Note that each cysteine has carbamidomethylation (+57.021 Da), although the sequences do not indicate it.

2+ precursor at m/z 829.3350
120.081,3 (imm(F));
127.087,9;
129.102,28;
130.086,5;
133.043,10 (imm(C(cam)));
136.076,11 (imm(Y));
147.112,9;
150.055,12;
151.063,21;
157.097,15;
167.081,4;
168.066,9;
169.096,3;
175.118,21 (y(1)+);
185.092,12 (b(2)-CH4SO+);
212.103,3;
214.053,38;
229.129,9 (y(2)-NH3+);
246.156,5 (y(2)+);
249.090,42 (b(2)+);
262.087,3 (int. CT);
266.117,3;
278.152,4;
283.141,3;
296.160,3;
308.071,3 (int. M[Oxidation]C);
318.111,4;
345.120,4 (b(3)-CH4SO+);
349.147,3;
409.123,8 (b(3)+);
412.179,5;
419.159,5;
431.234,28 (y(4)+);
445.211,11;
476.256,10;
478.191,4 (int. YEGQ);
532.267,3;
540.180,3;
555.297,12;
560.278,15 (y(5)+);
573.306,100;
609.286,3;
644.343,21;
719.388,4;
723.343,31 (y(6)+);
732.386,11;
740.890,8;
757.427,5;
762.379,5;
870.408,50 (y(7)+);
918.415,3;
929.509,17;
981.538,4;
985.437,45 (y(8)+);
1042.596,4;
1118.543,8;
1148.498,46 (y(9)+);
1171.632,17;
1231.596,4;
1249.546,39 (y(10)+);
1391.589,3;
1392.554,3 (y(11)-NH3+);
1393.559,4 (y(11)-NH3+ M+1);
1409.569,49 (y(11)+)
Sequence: TM[Oxidation]CTYDFYEGQAR, 99%
Elemental formula: C70H100N18O25S2
Calculated mass: 1656.6548 Da
Precursor error: +0.4 ppm
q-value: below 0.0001
Protein's organism: Dreissena polymorpha

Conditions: The sample material stems from Dreissena polymorpha. The proteins were cleaved with trypsin. Recorded on Q Exactive.